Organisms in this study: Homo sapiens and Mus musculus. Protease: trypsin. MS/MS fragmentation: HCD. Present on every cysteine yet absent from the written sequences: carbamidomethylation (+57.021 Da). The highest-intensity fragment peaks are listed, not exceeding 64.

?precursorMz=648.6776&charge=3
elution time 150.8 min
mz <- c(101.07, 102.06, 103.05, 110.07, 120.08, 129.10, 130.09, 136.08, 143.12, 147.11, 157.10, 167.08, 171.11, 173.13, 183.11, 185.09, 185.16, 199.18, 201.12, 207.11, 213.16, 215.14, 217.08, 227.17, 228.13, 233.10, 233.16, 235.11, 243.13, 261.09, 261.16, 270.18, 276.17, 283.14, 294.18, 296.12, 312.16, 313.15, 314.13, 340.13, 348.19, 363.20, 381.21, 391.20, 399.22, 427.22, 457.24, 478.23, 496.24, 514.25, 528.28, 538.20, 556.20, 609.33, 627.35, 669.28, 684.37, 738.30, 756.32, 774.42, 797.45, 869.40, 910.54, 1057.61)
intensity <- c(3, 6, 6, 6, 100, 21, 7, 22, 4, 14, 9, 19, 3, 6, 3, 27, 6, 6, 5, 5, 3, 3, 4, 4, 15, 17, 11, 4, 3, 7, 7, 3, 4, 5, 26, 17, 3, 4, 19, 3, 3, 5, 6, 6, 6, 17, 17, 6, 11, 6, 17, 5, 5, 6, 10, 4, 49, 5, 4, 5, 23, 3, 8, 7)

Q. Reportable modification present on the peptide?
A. No, none.

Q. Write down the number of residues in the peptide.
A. 17 residues.

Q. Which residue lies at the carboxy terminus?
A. The residue is lysine (K).

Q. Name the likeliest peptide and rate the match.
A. EMPSEISIFLLGVAYFK (very strong, 99%)

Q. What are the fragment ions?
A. {"a_1": 102.06, "Imm-F": 120.08, "y_1-H2O": 129.10, "y_1-NH3": 130.09, "Imm-Y": 136.08, "internal-LG-CO": 143.12, "y_1": 147.11, "internal-GV": 157.10, "internal-PS-H2O": 167.08, "internal-LG": 171.11, "internal-IS-CO": 173.13, "internal-IS-H2O": 183.11, "internal-PS": 185.09, "internal-LL-CO": 199.18, "internal-IS": 201.12, "internal-AY-CO": 207.11, "internal-EI-CO": 215.14, "internal-SE": 217.08, "internal-LL": 227.17, "internal-GVA": 228.13, "a_2": 233.10, "internal-IF-CO": 233.16, "internal-AY": 235.11, "internal-EI": 243.13, "b_2": 261.09, "internal-IF": 261.16, "internal-LGV": 270.18, "y_2-H2O": 276.17, "y_2": 294.18, "internal-PSE-H2O": 296.12, "internal-PSE": 314.13, "b_3-H2O": 340.13, "internal-SIF": 348.19, "internal-GVAY": 391.20, "internal-PSEI": 427.22, "y_3": 457.24, "internal-PSEIS": 514.25, "y_4": 528.28, "b_5-H2O": 556.20, "y_5": 627.35, "b_6-H2O": 669.28, "y_6": 684.37, "b_7-H2O": 756.32, "y_7": 797.45, "b_8-H2O": 869.40, "y_8": 910.54, "y_9": 1057.61}

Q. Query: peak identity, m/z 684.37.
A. m/z 684.37: y_6, the last 6 residues (GVAYFK), charge 1+.

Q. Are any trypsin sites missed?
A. The peptide contains none.